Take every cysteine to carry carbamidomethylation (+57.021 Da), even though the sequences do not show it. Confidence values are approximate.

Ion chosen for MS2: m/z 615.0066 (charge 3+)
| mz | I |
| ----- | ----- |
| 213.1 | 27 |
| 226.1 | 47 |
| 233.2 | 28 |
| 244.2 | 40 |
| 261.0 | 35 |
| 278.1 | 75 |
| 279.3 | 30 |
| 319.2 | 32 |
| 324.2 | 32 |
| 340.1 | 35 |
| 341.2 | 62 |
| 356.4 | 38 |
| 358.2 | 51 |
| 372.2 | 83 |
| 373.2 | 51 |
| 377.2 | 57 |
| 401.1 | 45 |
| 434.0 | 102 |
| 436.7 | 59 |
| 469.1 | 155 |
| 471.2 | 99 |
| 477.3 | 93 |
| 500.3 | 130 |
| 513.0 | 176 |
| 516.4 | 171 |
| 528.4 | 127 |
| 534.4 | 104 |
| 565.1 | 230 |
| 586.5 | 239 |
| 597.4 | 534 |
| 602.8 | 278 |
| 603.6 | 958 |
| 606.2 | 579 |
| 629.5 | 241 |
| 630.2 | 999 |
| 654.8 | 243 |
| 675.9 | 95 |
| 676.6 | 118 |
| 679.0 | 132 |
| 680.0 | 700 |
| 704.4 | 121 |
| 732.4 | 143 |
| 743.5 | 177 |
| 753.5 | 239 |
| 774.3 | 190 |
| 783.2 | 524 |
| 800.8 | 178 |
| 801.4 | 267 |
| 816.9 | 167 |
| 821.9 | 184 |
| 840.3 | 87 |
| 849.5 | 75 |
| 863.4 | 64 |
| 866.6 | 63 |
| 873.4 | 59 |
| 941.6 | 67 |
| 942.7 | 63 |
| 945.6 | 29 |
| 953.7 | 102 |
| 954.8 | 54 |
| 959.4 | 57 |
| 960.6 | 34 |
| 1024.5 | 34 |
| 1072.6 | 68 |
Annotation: y6 = 753.5 | y7 +L = 866.6 | y7²⁺ = 434.0 | y8 +S = 953.7 | y8²⁺ = 477.3 | y9 +A = 1024.5 | y9²⁺ = 513.0 | y11²⁺ +SF = 630.2 | y13²⁺ +QV = 743.5 | y14³⁺ +D = 534.4 | b3 +QND = 358.2 | b2-NH3 = 226.1 | b3-H2O = 340.1 | b8-H2O²⁺ = 436.7 | b9-H2O = 959.4 | y10²⁺ or b11-H2O²⁺ = 586.5 | b7-H2O or y14²⁺ = 801.4 | y8+i = 954.8
Best candidate: QNDQVSFASLVEELK(+4.03)K(+4.03)
Estimated probability: 99%
Runners-up: none in contention
Modified residues: a SILAC label on K15 and a SILAC label on K16 | Elemental formula: C80H123[2H]8N21O28 | Monoisotopic mass: 1841.9975 Da | Precursor error: +0.3 ppm | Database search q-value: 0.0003 | Precursor neutral mass: 1841.998 Da | Residues whose order the peaks leave open: Q1-N2, Q4-V5, S6-F7, V11-K16

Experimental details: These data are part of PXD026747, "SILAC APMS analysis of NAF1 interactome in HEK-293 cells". Sample source (organism): Homo sapiens. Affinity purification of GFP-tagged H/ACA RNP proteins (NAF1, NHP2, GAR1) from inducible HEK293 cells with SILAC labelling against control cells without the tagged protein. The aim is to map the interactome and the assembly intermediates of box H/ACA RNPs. Sample details: strain: Flp-In T-REx 293; material: cells; time: 3 h induction. The digesting enzyme was trypsin. The mass spectrometer used for acquisition was LTQ Orbitrap Elite. The fragment scans are low resolution (about ±0.5 m/z).